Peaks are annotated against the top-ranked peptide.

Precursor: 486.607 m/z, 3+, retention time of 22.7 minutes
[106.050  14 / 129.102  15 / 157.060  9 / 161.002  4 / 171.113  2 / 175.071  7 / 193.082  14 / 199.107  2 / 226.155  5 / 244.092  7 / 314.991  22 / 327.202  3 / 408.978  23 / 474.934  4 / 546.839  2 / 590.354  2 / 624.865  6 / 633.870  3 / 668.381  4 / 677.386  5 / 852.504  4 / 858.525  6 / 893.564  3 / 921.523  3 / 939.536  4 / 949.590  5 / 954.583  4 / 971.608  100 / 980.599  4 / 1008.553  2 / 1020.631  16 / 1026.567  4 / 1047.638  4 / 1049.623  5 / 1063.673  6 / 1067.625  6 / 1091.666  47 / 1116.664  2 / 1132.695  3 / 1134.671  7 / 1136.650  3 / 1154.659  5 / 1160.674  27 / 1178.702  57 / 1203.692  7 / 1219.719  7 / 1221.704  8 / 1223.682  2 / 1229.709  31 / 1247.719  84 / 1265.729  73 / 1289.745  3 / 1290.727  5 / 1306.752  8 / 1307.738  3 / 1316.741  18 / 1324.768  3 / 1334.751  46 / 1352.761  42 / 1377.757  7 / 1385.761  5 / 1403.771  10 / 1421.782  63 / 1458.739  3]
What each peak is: 106.050 is y1 +S; 193.082 is y2 +S; 199.107 is b2 +TP; 327.202 is b3 +K; 949.590 is b9; 1020.631 is b10 +A; 1091.666 is b11 +A; 1178.702 is b12 +S; 1265.729 is b13 +S; 1352.761 is b14 +S; 175.071 is y2-H2O; 1247.719 is b13-H2O; 1334.751 is b14-H2O; 171.113 is a2; 1063.673 is a11; 1324.768 is a14; 226.155 is int PK
Putative peptide: TPKPKRAAVAASSSS, confident
PTMs: none
Elemental formula: C61H108N20O21
Calculated mass: 1456.7998 Da
Backbone bonds with an ion: 8 of 14
Observed mass: 1456.799 Da
Order not fixed by the main ion series: T1-P2, P4-V9

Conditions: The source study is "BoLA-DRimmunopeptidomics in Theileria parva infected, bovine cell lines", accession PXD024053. The biological material was derived from Bos taurus. Cell lysis, BoLA-I depletion then BoLA-DR immunoaffinity capture (ILA-21), acid elution, RP-HPLC fractionation with odd/even pooling; nanoLC-MS/MS on PepMap C18, HCD top20 on Orbitrap Fusion Lumos or Q Exactive HF-X. No protease was added before measurement.